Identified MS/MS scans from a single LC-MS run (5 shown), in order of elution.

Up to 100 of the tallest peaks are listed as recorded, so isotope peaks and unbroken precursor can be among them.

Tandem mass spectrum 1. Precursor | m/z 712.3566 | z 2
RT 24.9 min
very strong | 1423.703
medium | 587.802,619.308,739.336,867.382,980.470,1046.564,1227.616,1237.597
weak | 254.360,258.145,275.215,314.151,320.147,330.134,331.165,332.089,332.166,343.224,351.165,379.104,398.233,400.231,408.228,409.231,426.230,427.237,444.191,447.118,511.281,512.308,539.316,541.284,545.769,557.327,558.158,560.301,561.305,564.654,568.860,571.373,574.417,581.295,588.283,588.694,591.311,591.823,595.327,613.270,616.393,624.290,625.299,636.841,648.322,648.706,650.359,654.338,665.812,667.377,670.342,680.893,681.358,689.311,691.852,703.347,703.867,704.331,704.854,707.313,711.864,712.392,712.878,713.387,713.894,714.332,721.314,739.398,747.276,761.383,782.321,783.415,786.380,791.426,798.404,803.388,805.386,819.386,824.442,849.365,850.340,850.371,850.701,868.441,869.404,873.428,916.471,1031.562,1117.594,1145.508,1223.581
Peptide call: SVGSLIQDSM(+15.99)DKK - firm, 99%
Modifications: oxidation on M10; Molecular formula: C58H102N16O23S; Error: -2.7 ppm; Matched intensity: 41%; Backbone bonds with an ion: 6 of 12; Observed mass: 1422.699 Da
Interpreted peaks:
624.290	y5
739.336	y6
867.382	y7
980.470	y8
1237.597	y11
619.308	y11(2+)
331.165	b4
557.327	b6
560.301	y5-CH4SO
721.314	y6-H2O
803.388	y7-CH4SO
849.365	y7-H2O
850.371	y7-NH3
916.471	y8-CH4SO
426.230	b5-H2O
539.316	b6-H2O
667.377	b7-H2O
703.347	p-H2O(2+)
1423.703	p
258.145	internal GSL

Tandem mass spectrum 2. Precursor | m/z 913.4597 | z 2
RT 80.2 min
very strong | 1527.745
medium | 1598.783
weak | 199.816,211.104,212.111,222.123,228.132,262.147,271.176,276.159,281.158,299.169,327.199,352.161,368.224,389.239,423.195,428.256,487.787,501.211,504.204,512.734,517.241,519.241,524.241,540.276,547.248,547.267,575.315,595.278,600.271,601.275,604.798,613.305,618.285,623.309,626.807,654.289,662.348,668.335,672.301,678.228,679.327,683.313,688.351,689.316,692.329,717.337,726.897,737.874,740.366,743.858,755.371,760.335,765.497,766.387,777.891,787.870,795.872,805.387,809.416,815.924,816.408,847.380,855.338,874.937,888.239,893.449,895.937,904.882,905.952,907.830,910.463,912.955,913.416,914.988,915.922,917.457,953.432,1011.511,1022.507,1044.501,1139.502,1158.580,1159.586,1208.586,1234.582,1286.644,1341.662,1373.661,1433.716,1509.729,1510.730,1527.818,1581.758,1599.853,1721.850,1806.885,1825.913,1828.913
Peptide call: NLAPGSQFTTFSWIEK - firm, 99%
Modifications: none; Molecular formula: C85H124N20O25; Error: +0.1 ppm; Matched intensity: 80%; Backbone bonds with an ion: 11 of 15; Observed mass: 1824.905 Da
Interpreted peaks:
389.239	y3
575.315	y4
662.348	y5
809.416	y6
910.463	y7
1011.511	y8
1158.580	y9
1286.644	y10
1373.661	y11
1527.745	y13
1598.783	y14
228.132	b2
299.169	b3
540.276	b6
668.335	b7
1509.729	y13-H2O
755.371	y13-H2O(2+)
1581.758	y14-NH3
211.104	b2-NH3
281.158	b3-H2O
1234.582	b12-NH3
271.176	a3
1825.913	p
517.241	internal PGSQF
618.285	internal PGSQFT
1159.586	y9 13C
1510.730	y13-H2O 13C

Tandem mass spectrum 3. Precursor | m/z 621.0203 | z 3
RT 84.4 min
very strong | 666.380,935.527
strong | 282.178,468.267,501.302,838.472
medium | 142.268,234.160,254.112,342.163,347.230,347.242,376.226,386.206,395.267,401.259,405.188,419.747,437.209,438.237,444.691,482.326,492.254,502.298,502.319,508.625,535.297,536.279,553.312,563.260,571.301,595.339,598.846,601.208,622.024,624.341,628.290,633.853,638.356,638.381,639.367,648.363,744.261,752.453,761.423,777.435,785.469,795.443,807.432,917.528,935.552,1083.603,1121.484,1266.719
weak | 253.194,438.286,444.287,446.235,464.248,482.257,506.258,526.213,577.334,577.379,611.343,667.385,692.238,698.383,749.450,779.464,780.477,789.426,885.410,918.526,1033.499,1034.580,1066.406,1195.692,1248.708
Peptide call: LPSSPLALFPSLHGPLSK - firm, 99%
Modifications: none; Molecular formula: C88H141N21O23; Error: -6.4 ppm; Matched intensity: 47%; Backbone bonds with an ion: 11 of 17; Observed mass: 1860.039 Da
Interpreted peaks:
347.230	y3
444.287	y4
501.302	y5
638.356	y6
376.226	y7(2+)
838.472	y8
419.747	y8(2+)
935.527	y9
468.267	y9(2+)
1195.692	y11
1266.719	y12
633.853	y12(2+)
482.257	b5
595.339	b6
666.380	b7
779.464	b8
917.528	y9-H2O
1248.708	y12-H2O
464.248	b5-H2O
577.334	b6-H2O
648.363	b7-H2O
638.381	a7
282.178	internal PLA
395.267	internal PLAL
492.254	internal PSLHG
667.385	b7 13C
918.526	y9-H2O 13C

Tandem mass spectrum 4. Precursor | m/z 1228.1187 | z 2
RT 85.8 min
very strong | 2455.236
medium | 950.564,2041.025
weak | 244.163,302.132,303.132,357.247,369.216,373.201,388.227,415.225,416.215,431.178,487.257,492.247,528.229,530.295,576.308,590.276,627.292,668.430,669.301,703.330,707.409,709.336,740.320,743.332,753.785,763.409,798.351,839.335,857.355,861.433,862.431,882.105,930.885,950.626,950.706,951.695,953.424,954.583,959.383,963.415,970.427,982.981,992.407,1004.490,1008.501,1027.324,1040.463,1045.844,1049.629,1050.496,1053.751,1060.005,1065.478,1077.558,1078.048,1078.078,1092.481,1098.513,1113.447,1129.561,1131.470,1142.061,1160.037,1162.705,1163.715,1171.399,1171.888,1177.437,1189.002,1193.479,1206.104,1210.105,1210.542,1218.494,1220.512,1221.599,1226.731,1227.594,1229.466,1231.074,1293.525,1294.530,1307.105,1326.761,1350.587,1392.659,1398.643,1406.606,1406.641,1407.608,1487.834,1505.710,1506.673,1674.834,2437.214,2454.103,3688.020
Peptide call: TAEIPDDDLC(+57.02)YIVPGQPLTIPK - good, 90%
Modifications: carbamidomethylation on C10; Molecular formula: C110H175N25O36S; Error: -5.0 ppm; Matched intensity: 68%; Backbone bonds with an ion: 12 of 21; Observed mass: 2454.223 Da
Interpreted peaks:
244.163	y2
357.247	y3
668.430	y6
950.564	y9
1049.629	y10
1162.705	y11
2041.025	y18
1077.558	y19(2+)
1142.061	y20(2+)
302.132	b3
415.225	b4
627.292	b6
857.355	b8
970.427	b9
1293.525	b11
1406.606	b12
839.335	b8-H2O
2455.236	p
1163.715	y11 13C
1294.530	b11 13C
1407.608	b12 13C

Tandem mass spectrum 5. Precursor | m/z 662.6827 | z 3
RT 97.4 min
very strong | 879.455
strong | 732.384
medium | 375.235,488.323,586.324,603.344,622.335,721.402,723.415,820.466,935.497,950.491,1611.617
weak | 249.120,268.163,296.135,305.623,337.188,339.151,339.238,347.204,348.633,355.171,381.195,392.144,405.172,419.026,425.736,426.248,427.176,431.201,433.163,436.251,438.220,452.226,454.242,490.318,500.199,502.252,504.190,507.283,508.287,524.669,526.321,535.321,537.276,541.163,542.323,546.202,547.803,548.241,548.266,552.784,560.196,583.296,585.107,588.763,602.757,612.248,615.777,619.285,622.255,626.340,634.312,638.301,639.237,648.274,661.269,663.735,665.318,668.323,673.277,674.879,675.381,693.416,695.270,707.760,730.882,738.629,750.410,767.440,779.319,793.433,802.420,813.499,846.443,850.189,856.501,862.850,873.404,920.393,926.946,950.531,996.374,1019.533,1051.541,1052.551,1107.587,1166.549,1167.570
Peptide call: WPAVPAVVDTAFEDLVTR - firm, 98%
Modifications: none; Molecular formula: C92H140N22O27; Error: +0.2 ppm; Matched intensity: 50%; Backbone bonds with an ion: 12 of 17; Observed mass: 1985.026 Da
Interpreted peaks:
375.235	y3
488.323	y4
603.344	y5
732.384	y6
879.455	y7
950.491	y8
1051.541	y9
1166.549	y10
355.171	b3
454.242	b4
622.335	b6
721.402	b7
820.466	b8
935.497	b9
1107.587	b11
586.324	y5-NH3
426.248	a4
268.163	internal PAV
392.144	internal FED
436.251	internal PAVPA
535.321	internal PAVPAV

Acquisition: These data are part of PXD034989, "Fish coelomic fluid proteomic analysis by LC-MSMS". The proteins had been digested by trypsin. Instrument of acquisition: timsTOF Pro.